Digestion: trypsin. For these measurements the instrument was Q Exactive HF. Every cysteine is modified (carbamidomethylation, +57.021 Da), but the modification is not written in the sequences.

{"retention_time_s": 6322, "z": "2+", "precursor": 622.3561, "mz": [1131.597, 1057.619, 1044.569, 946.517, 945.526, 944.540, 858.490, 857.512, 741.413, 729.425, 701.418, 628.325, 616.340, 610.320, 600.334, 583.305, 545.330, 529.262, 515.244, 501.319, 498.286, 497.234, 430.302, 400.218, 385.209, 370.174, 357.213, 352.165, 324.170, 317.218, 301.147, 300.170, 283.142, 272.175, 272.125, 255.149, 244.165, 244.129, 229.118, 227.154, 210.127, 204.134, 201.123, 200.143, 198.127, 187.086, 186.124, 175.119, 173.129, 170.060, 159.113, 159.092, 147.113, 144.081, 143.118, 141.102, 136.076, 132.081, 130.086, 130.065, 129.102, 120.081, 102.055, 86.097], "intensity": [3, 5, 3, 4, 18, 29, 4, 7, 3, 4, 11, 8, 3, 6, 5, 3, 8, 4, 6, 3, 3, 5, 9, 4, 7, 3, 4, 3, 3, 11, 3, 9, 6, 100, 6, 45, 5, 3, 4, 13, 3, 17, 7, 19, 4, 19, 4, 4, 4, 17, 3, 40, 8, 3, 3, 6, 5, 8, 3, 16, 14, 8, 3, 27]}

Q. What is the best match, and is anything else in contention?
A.
* WISGVGVDLIGK 99%

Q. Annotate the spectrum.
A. 272.175 a2; 159.092 immonium W; 944.540 y10; 86.097 immonium L/I; 204.134 y2; 129.102 y1-H2O; 701.418 y7; 317.218 y3; 430.302 y4; 300.170 b2; 545.330 y5; 147.113 y1; 385.209 int(GVDL); 857.512 y9; 272.125 int(GVD); 1057.619 y11; 186.124 y2-H2O; 357.213 int(ISGV); 229.118 int(DL); 244.129 int(SGV); 130.086 y1-NH3
Further peaks fit a co-eluting peptide: ISVSELDNVLR [z=2] - 175.119 y1; 201.123 b2; 616.340 y5; 729.425 y6; 1044.569 y9; 1131.597 y10